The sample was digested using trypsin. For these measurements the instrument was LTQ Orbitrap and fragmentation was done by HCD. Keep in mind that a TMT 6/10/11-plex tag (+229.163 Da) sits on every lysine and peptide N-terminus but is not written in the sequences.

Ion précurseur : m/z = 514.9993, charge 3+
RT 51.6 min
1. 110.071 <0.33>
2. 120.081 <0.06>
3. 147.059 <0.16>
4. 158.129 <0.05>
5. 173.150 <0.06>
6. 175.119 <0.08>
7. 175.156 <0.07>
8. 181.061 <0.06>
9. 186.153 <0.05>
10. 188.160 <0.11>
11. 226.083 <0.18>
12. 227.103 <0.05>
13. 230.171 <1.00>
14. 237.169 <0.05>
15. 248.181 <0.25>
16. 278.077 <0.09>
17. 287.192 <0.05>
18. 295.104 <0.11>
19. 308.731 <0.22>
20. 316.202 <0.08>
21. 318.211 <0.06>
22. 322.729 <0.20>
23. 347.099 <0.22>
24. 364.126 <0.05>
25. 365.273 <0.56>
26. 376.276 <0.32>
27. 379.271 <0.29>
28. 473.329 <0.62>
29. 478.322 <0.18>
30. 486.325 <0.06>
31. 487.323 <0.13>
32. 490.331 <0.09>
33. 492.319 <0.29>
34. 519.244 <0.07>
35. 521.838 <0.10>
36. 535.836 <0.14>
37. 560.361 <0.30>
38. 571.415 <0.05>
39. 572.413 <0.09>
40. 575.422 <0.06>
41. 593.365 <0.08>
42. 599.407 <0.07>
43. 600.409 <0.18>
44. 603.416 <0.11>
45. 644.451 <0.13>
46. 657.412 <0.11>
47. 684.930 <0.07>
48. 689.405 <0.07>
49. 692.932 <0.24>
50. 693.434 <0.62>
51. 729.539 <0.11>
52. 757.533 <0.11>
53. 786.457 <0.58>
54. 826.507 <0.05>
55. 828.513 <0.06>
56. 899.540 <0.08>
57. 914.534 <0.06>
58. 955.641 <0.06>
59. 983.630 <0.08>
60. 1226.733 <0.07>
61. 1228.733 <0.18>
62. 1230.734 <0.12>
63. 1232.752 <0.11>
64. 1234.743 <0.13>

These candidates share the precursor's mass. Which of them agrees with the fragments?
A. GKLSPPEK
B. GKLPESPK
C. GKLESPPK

B (GKLPESPK).

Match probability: 99%
Peak identities:
376.276,y1
473.329,y2
237.169,y2(2+)
560.361,y3
689.405,y4
786.457,y5
899.540,y6
287.192,b1
644.451,b2
322.729,b2(2+)
757.533,b3
379.271,b3(2+)
983.630,b5
492.319,b5(2+)
535.836,b6(2+)
729.539,a3
955.641,a5
230.171,intact tag